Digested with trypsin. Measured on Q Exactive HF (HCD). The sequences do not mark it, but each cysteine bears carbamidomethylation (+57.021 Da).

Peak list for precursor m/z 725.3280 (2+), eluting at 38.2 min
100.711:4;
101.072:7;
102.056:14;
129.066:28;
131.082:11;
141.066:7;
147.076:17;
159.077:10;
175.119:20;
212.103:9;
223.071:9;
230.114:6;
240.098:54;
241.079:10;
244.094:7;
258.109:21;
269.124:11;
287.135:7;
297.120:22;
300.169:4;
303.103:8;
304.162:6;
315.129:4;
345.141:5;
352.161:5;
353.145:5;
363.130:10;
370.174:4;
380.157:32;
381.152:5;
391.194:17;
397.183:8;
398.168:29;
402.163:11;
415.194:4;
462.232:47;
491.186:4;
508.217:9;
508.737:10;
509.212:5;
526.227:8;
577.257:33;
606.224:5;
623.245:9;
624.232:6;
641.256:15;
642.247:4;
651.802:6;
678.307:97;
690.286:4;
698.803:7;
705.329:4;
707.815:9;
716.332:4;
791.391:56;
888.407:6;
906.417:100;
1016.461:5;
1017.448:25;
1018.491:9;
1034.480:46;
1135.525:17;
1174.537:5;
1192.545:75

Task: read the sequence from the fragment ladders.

The precursor ion at m/z 725.3280 carries charge 2+, so its neutral mass is 1448.641 Da.

From a start of water plus a proton (19.018), the y ions read from the C-terminal end:
y1 175.119: +156.101 = R
y2 304.162: +129.043 = E
y3 391.194: +87.032 = S
y4 462.232: +71.038 = A
y5 577.257: +115.025 = D
y6 678.307: +101.050 = T
y7 791.391: +113.084 = L/I
y8 906.417: +115.026 = D
y9 1034.480: +128.063 = Q
y10 1135.525: +101.045 = T
y11 1192.545: +57.020 = G
Remainder from the last y ion to MH+: 257.10 = tentatively A + W, or E + Q, order unknown

For the b series, read from the N-terminus and start from a proton (1.007):
b2 258.109: +257.102 = tentatively A + W, or C(+57.02) + P, or E + Q, order unknown
b3 315.129: +57.020 = G

Together the steps give [257.102]GTQDLTDASER, with each open stretch written as its mass. L is written for L/I.

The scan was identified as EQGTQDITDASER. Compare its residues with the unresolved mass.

EQ accounts for the 257.102 gap (calc. 257.101).
Its calculated mass is 1448.638 Da, and the precursor gives 1448.641.

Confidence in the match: 99%
Fragment assignments: 101.072 [immonium Q], 102.056 [a1], 131.082 [int(GT-CO)], 141.066 [int(GT-H2O)], 159.077 [int(GT)], 175.119 [y1], 230.114 [a2], 240.098 [b2-H2O], 241.079 [b2-NH3], 244.094 [int(QD)], 258.109 [b2], 287.135 [a3], 297.120 [b3-H2O], 304.162 [y2], 315.129 [b3], 345.141 [int(TQD)], 391.194 [y3], 398.168 [b4-H2O], 402.163 [int(GTQD)], 415.194 [int(QGTQ)], 462.232 [y4], 508.737 [y9-H2O 2+], 526.227 [b5-H2O], 577.257 [y5], 641.256 [b6-H2O], 651.802 [y12-H2O 2+], 678.307 [y6], 791.391 [y7], 888.407 [y8-H2O], 906.417 [y8], 1016.461 [y9-H2O], 1017.448 [y9-NH3], 1034.480 [y9], 1135.525 [y10], 1174.537 [y11-H2O], 1192.545 [y11]